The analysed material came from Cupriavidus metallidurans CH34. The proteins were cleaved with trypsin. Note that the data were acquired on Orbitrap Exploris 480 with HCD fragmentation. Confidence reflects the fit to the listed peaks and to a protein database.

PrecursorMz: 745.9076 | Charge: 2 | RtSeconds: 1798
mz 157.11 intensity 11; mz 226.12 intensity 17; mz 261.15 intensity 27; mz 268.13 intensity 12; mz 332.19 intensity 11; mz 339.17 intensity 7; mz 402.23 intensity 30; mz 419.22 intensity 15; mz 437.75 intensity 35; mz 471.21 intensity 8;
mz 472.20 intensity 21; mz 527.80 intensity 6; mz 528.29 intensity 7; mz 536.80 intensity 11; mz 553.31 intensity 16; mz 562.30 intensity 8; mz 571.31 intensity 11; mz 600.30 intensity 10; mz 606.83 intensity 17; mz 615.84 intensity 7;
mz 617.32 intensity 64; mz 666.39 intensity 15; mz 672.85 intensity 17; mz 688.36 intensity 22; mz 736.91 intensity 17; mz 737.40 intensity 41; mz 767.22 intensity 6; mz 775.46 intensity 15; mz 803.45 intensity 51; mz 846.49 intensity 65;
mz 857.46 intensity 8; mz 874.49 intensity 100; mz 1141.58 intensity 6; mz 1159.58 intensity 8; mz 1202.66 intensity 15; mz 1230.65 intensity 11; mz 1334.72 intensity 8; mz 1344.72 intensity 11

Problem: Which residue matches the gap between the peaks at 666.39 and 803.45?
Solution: Spacing 137.06 -> histidine (H), residue mass 137.06.

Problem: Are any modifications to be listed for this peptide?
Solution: No modifications to list.

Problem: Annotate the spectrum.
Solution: 261.15 y_2+ +NK, 332.19 y_3+ +A, 419.22 y_4+ +S, 617.32 y_6+ +PT, 688.36 y_7+ +A, 1334.72 y_13+, 553.31 b_5+, 666.39 b_6+ +L, 803.45 b_7+ +H, 402.23 b_7++, 874.49 b_8+ +A, 437.75 b_8++, 536.80 b_10++ +PT, 1230.65 b_12+ +SA, 615.84 b_12++, 1344.72 b_13+ +N, 672.85 b_13++, 600.30 y_6-NH3+, 857.46 b_8-NH3+, 527.80 b_10-H2O++, 528.29 b_10-NH3++, 571.31 b_11-H2O++, 606.83 b_12-H2O++, 775.46 a_7+, 846.49 a_8+, 1202.66 a_12+, 736.91 p-H2O++, 737.40 p-NH3++

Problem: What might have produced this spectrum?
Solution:
  RPLGELHAPTSANK [very high, 99%]